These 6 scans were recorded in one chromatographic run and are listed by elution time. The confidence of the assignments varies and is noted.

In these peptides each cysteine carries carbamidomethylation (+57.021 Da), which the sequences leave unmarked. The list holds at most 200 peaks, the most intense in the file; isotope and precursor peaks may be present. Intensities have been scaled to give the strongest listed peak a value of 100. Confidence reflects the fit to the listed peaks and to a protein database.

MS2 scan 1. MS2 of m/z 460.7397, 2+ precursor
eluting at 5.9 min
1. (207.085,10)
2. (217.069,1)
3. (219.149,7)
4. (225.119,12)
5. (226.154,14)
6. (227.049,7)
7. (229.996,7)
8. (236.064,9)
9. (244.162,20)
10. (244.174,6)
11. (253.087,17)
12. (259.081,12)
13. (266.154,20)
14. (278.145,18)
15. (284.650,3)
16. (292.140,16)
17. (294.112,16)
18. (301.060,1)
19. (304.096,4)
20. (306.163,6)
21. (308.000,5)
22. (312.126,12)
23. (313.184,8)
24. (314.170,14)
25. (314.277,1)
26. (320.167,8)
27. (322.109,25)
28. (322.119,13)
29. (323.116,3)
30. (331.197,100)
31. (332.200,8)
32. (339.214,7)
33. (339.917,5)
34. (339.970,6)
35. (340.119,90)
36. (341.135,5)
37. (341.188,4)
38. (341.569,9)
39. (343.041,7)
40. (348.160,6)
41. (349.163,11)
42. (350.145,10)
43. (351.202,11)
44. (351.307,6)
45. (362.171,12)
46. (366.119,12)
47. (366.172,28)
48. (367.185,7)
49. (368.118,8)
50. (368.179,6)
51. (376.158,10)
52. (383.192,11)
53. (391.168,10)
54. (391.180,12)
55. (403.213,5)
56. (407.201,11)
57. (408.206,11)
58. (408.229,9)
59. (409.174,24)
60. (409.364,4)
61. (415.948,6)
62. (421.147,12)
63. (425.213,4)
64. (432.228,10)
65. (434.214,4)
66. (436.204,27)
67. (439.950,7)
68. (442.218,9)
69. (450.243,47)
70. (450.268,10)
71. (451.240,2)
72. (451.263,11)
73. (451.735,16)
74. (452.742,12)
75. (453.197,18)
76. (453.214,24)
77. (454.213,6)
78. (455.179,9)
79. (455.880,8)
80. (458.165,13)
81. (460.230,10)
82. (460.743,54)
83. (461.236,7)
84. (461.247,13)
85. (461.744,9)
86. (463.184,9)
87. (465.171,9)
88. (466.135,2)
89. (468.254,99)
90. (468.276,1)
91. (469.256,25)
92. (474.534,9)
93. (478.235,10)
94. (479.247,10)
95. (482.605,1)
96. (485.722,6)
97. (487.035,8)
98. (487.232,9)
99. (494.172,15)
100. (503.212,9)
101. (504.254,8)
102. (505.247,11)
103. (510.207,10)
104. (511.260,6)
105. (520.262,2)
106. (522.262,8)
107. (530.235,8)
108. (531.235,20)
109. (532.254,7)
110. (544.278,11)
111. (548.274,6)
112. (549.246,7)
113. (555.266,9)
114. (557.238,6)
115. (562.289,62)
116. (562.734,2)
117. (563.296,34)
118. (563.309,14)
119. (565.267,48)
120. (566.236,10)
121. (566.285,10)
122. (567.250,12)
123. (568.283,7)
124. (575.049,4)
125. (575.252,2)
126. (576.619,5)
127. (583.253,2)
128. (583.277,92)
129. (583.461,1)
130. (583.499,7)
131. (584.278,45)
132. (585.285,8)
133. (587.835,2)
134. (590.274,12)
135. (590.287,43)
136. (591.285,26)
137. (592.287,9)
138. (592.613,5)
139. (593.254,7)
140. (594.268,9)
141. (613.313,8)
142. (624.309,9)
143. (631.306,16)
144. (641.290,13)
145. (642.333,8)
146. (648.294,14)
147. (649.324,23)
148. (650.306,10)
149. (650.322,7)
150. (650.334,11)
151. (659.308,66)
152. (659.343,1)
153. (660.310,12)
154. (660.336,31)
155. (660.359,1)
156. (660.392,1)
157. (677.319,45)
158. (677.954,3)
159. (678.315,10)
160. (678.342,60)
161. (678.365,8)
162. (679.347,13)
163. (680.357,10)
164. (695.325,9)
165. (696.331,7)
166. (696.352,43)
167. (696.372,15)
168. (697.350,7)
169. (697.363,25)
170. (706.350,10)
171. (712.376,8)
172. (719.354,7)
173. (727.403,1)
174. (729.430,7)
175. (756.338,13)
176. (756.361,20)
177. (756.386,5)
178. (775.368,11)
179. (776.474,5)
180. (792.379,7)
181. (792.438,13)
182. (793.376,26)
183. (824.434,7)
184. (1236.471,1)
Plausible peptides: none found

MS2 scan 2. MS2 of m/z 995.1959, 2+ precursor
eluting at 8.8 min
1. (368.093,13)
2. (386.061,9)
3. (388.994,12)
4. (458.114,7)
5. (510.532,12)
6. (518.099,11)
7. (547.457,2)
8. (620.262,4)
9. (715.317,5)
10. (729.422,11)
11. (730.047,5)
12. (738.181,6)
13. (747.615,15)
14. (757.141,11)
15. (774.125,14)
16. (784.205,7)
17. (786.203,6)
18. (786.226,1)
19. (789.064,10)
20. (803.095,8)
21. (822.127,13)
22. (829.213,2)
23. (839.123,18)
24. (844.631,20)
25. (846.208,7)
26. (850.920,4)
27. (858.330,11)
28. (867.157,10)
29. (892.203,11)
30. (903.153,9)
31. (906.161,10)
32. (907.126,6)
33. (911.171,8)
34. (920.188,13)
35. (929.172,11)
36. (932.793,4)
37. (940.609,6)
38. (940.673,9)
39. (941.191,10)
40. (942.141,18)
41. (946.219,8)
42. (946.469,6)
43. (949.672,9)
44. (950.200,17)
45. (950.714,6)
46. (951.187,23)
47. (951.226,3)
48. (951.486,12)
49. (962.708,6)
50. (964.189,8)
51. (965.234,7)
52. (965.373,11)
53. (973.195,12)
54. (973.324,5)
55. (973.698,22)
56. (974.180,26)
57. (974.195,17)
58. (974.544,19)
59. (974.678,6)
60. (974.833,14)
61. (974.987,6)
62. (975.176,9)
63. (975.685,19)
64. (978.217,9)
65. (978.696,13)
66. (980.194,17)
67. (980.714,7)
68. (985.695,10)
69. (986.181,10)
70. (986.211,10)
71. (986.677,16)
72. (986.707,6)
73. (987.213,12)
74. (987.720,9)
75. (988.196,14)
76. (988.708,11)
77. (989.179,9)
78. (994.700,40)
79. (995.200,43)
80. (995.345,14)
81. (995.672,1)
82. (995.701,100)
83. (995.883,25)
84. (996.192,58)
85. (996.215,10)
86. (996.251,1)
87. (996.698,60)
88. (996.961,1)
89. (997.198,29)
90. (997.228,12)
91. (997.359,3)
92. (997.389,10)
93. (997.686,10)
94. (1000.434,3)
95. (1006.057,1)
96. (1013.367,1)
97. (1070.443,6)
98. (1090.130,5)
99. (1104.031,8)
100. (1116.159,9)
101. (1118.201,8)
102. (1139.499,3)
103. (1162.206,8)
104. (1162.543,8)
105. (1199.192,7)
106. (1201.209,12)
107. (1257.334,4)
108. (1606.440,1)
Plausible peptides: no reliable match

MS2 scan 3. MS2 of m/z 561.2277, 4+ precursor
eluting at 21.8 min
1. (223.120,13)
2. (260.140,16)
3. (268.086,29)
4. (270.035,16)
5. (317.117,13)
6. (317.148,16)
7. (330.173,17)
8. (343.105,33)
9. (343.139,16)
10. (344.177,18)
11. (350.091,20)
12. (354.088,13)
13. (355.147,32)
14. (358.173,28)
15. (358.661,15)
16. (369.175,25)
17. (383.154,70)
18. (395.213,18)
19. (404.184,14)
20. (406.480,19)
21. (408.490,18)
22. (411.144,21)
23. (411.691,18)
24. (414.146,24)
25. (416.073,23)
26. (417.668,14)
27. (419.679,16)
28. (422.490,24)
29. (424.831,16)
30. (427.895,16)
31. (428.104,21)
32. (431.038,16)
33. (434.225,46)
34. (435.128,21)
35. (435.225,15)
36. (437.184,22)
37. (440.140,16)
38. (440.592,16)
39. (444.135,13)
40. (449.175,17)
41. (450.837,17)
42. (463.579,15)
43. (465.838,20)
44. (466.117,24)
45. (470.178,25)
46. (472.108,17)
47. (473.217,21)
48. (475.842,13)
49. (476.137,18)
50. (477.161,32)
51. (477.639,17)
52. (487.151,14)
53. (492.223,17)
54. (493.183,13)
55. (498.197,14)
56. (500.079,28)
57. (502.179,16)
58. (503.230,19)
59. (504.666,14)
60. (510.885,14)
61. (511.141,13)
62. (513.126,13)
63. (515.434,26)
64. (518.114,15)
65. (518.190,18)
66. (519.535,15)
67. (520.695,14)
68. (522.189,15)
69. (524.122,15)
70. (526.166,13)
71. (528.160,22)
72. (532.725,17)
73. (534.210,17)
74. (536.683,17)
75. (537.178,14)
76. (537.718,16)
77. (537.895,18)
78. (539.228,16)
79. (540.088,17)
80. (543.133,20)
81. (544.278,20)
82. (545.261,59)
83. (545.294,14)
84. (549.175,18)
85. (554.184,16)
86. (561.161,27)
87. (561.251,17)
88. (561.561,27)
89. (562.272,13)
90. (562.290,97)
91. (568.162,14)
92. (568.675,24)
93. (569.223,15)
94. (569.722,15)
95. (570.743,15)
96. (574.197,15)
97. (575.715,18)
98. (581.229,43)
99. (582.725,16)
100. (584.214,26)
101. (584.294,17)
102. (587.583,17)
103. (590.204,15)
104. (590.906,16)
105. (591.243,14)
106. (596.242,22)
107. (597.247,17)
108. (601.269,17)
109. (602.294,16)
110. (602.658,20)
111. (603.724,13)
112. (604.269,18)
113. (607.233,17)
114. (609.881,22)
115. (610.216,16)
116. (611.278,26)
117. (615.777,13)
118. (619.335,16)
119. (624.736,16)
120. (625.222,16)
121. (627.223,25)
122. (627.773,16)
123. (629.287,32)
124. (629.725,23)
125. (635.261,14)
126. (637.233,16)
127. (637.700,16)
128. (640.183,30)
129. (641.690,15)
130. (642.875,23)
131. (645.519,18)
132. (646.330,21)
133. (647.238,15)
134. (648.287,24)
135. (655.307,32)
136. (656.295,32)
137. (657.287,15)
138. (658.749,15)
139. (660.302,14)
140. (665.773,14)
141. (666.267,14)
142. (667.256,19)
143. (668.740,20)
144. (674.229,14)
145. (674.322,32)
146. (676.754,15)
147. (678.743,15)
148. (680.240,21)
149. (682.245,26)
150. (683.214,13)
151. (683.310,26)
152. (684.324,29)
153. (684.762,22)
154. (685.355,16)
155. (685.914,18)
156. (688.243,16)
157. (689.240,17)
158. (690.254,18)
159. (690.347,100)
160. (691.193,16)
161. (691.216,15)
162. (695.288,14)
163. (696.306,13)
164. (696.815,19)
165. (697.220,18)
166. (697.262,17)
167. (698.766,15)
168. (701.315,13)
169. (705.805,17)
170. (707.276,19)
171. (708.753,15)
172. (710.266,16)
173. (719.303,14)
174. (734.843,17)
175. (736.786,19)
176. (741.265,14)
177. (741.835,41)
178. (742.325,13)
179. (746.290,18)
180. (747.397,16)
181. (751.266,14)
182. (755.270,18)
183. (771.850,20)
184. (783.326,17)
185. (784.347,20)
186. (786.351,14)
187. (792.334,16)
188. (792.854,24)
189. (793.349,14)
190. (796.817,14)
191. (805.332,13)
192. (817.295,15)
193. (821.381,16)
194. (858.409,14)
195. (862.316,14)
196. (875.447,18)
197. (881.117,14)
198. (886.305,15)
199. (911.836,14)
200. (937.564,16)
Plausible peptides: unidentified

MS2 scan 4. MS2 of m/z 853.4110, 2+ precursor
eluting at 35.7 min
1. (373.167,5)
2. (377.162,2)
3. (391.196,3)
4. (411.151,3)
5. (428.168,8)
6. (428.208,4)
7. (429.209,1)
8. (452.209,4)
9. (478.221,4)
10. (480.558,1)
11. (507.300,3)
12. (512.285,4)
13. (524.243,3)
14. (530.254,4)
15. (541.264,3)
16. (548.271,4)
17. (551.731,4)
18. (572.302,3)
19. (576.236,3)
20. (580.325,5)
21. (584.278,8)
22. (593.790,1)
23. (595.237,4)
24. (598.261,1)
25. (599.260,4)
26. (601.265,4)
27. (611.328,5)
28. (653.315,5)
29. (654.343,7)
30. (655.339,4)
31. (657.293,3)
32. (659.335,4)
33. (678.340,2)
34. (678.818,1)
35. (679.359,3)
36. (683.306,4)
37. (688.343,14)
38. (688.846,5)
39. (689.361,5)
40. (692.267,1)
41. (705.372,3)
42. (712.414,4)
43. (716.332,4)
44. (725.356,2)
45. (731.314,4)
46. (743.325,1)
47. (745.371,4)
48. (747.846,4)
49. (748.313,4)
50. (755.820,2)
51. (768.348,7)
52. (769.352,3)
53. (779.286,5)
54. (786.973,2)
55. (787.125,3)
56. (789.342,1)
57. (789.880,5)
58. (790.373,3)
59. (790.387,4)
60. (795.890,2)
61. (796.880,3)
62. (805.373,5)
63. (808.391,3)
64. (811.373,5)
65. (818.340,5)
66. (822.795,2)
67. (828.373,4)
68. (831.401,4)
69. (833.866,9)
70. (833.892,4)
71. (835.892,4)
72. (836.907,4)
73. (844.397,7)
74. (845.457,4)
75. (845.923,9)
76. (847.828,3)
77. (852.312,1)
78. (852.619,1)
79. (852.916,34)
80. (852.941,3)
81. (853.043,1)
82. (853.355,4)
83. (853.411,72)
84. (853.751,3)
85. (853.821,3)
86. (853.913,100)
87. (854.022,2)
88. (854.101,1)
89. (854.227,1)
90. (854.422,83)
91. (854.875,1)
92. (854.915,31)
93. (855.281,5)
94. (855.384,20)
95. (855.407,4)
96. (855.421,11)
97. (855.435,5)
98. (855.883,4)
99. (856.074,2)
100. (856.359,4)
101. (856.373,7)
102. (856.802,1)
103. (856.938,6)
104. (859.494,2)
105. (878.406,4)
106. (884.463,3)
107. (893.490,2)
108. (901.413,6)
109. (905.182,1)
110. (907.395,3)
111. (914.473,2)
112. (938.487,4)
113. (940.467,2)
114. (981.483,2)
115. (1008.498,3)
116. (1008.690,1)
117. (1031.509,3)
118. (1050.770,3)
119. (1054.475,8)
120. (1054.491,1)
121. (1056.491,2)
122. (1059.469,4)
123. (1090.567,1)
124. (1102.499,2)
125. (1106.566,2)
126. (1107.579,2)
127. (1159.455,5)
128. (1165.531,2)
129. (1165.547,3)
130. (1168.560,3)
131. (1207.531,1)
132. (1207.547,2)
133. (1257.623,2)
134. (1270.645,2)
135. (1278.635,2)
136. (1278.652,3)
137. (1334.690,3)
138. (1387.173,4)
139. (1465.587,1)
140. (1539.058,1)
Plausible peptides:
1) DTNPIIFHDSEYVR | 80%
Explained peaks:
b(4)-NH3	411.151
b(4)	428.168
b(5)-NH3	524.243
b(5)	541.264
y(4)-H2O	548.271
y(5)	653.315
b(6)	654.343
y(11)-H2O^2	679.359
y(11)^2	688.343
y(11)^2 isotope	688.846
y(12)^2	745.371
y(6)	768.348
y(6) isotope	769.352
y(13)^2	795.890
precursor-H2O^2	844.397
precursor^2	853.411
precursor^2 isotope	853.913
b(8)	938.487
y(9)	1165.547
y(10)	1278.652

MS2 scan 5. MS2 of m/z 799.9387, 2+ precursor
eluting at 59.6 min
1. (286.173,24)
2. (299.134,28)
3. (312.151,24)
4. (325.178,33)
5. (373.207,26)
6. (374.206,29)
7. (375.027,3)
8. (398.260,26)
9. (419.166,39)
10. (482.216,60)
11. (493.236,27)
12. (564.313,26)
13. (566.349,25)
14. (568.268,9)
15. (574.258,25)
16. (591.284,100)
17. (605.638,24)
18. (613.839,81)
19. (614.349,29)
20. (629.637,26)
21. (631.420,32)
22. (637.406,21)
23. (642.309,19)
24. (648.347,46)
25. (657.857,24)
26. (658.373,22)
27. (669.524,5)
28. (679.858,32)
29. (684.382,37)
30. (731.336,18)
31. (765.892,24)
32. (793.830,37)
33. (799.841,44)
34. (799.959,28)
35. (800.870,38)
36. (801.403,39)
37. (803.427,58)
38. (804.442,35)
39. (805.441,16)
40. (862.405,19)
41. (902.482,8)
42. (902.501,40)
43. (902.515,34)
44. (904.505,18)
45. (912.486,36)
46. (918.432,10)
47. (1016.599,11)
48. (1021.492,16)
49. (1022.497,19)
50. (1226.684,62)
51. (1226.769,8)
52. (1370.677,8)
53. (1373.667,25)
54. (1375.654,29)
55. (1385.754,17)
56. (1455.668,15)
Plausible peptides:
1) TLASPNIVVILCGNK | 55%
Explained peaks:
b(3)	286.173
int(SPN)	299.134
b(4)	373.207
y(5)-NH3	574.258
y(5)	591.284
y(11)^2	613.839
y(12)-H2O^2	648.347
y(13)-NH3^2	684.382
y(7)	803.427
y(8)	902.515
y(11)	1226.684

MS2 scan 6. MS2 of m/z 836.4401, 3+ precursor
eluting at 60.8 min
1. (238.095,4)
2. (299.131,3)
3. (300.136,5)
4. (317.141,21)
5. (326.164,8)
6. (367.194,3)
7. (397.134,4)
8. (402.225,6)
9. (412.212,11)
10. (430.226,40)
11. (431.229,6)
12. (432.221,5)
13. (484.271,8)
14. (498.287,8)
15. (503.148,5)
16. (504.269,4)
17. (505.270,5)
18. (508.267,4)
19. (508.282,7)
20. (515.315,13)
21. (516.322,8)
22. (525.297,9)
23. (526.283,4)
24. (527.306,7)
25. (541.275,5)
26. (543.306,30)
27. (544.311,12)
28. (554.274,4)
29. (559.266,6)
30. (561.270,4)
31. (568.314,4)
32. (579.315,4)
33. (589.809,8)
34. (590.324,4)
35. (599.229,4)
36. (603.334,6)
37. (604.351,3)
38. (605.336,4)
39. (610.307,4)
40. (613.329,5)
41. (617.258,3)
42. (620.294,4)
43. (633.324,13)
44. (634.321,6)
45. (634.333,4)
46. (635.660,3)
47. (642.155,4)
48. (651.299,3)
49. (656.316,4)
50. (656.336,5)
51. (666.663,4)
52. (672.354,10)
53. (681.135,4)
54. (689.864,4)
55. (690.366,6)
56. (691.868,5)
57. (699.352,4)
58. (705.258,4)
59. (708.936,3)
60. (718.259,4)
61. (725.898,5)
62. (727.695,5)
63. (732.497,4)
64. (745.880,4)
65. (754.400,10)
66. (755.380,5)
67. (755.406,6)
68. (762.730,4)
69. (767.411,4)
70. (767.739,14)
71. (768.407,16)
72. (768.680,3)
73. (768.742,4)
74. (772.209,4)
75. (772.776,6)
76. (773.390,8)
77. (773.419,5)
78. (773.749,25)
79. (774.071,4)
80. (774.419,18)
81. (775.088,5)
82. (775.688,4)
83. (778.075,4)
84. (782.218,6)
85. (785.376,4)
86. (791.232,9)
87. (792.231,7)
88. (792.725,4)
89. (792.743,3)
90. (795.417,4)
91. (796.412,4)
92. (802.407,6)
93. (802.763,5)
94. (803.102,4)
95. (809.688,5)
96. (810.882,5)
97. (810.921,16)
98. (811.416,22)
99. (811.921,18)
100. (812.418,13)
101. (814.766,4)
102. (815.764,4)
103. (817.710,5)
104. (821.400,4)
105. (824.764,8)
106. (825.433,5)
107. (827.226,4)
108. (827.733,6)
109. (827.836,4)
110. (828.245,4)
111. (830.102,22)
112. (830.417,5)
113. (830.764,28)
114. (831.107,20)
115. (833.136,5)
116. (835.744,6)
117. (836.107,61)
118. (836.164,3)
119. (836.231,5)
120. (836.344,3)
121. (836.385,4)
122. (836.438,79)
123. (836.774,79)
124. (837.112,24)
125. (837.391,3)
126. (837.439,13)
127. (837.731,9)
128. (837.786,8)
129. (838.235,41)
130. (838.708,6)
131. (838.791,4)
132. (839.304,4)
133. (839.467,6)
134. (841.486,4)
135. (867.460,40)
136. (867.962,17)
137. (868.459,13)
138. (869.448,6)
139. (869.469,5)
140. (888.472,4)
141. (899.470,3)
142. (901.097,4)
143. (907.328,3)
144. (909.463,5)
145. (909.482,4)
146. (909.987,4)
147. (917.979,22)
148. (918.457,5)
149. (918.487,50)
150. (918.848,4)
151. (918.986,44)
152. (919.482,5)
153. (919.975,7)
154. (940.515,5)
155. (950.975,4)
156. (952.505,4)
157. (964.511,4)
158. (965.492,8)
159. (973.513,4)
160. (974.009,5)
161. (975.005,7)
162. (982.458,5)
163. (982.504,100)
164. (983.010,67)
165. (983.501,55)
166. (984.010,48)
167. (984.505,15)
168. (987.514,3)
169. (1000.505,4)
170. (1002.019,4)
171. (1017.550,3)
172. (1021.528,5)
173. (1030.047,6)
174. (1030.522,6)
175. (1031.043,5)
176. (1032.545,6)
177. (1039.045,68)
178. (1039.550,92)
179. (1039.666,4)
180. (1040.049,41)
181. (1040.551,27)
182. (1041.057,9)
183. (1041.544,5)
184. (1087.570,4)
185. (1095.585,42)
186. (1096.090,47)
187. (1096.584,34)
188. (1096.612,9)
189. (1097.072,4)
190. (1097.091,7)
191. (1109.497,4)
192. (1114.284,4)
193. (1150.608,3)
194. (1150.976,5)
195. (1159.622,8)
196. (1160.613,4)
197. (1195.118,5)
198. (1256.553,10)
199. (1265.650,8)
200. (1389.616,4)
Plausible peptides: none found

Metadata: Washed sperm were sonicated in lysis buffer, and protein was quantified by BCA and digested with trypsin. Peptides were separated on a 25 cm C18 column with a nanoElute UHPLC and analysed label-free on a timsTOF Pro in PASEF mode. Experimental condition: organism: Macaca fascicularis; material: sperm. The protein sample was treated with trypsin for digestion. Acquisition instrument: timsTOF Pro.